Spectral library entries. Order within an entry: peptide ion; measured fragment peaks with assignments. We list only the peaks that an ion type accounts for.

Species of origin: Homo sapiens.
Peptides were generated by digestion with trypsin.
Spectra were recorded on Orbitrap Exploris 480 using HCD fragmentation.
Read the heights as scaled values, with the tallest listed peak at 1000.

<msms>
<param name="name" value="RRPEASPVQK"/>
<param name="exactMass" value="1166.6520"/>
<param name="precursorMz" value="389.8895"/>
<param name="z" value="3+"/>
<ms2>
  <peak x="129.102" rel_int="875" label="y1-H2O+"/>
  <peak x="130.086" rel_int="407" label="y1-NH3+"/>
  <peak x="147.112" rel_int="382" label="y1+"/>
  <peak x="169.133" rel_int="50" label="int PV-CO"/>
  <peak x="197.128" rel_int="37" label="int PV"/>
  <peak x="257.160" rel_int="129" label="y2-H2O+"/>
  <peak x="258.143" rel_int="210" label="y2-NH3+"/>
  <peak x="270.155" rel_int="95" label="b4++"/>
  <peak x="275.170" rel_int="40" label="y2+"/>
  <peak x="305.674" rel_int="51" label="b5++"/>
  <peak x="340.186" rel_int="103" label="b6-H2O++"/>
  <peak x="349.189" rel_int="1000" label="b6++"/>
  <peak x="397.715" rel_int="302" label="b7++"/>
  <peak x="447.249" rel_int="775" label="b8++"/>
  <peak x="497.280" rel_int="168" label="y9-H2O++"/>
  <peak x="511.279" rel_int="255" label="b9++"/>
  <peak x="522.276" rel_int="50" label="b4-NH3+"/>
  <peak x="679.367" rel_int="41" label="b6-H2O+"/>
  <peak x="680.347" rel_int="101" label="b6-NH3+"/>
  <peak x="893.492" rel_int="53" label="b8+"/>
</ms2>
</msms>
Reliability: firm

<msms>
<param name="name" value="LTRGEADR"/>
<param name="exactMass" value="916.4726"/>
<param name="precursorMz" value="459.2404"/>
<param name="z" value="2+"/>
<ms2>
  <peak x="112.086" rel_int="189" label="imm(R-NH3)"/>
  <peak x="158.091" rel_int="145" label="y1-NH3+"/>
  <peak x="175.118" rel_int="1000" label="y1+"/>
  <peak x="187.143" rel_int="127" label="a2+"/>
  <peak x="215.138" rel_int="67" label="b2+"/>
  <peak x="273.117" rel_int="63" label="y2-NH3+"/>
  <peak x="343.662" rel_int="59" label="y6-NH3++"/>
  <peak x="361.181" rel_int="130" label="y3+"/>
  <peak x="371.237" rel_int="46" label="b3+"/>
  <peak x="394.184" rel_int="65" label="y7-NH3++"/>
  <peak x="402.695" rel_int="80" label="y7++"/>
  <peak x="450.236" rel_int="165" label="precursor-H2O++"/>
  <peak x="450.731" rel_int="231" label="precursor-NH3++"/>
  <peak x="490.217" rel_int="43" label="y4+"/>
  <peak x="529.307" rel_int="51" label="a5+"/>
  <peak x="547.244" rel_int="344" label="y5+"/>
  <peak x="557.304" rel_int="144" label="b5+"/>
  <peak x="628.340" rel_int="85" label="b6+"/>
  <peak x="686.318" rel_int="185" label="y6-NH3+"/>
  <peak x="743.364" rel_int="638" label="b7+"/>
  <peak x="787.363" rel_int="353" label="y7-NH3+"/>
</ms2>
</msms>
Reliability: firm

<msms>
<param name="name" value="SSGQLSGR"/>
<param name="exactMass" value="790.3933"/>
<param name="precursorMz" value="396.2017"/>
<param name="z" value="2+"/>
<ms2>
  <peak x="147.075" rel_int="682" label="a2+"/>
  <peak x="157.061" rel_int="225" label="b2-H2O+"/>
  <peak x="175.071" rel_int="489" label="b2+"/>
  <peak x="175.118" rel_int="409" label="y1+"/>
  <peak x="214.081" rel_int="210" label="b3-H2O+"/>
  <peak x="232.140" rel_int="177" label="y2+"/>
  <peak x="258.144" rel_int="533" label="int LSG"/>
  <peak x="271.655" rel_int="136" label="y5-H2O++"/>
  <peak x="273.116" rel_int="186" label="int SGQ"/>
  <peak x="302.143" rel_int="159" label="y3-NH3+"/>
  <peak x="319.169" rel_int="796" label="y3+"/>
  <peak x="432.254" rel_int="958" label="y4+"/>
  <peak x="560.313" rel_int="266" label="y5+"/>
  <peak x="617.332" rel_int="1000" label="y6+"/>
  <peak x="687.329" rel_int="223" label="y7-NH3+"/>
  <peak x="704.368" rel_int="180" label="y7+"/>
</ms2>
</msms>
Reliability: firm